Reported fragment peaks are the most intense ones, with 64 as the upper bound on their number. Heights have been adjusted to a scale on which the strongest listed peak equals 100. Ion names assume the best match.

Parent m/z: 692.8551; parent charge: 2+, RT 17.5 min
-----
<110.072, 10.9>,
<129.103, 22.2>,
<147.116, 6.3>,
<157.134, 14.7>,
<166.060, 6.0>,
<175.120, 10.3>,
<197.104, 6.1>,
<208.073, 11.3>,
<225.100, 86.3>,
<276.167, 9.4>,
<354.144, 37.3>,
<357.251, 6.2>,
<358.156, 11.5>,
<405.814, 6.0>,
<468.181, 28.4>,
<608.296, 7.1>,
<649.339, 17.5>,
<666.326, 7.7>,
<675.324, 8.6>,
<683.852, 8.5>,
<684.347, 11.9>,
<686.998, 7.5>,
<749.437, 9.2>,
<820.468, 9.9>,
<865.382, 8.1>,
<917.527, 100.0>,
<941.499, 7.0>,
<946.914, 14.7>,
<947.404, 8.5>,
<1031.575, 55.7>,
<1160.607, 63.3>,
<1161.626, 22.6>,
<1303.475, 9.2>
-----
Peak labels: 110.072 (imm(H)) | 175.120 (y1) | 197.104 (a2) | 225.100 (b2) | 354.144 (b3) | 468.181 (b4) | 649.339 (y11++) | 683.852 (p-H2O++) | 684.347 (p-NH3++) | 749.437 (y6) | 820.468 (y7) | 917.527 (y8) | 1031.575 (y9) | 1160.607 (y10)
Candidate: SHENPAVQALYR [near certain, 99%]
Mods: none; Formula: C60H93N19O19; Matched intensity: 70%; Backbone bonds with an ion: 7 of 11; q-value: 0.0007; Protein match: NAD(P)-dependent iron-only hydrogenase catalytic subunit (SAMN02745219_01250, A0A1M6EME0); Observed mass: 1383.696 Da

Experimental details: The biological material was derived from Desulfofundulus sp. TPOSR. Proteins were cut into peptides with trypsin. Setup: Orbitrap Exploris 480, HCD.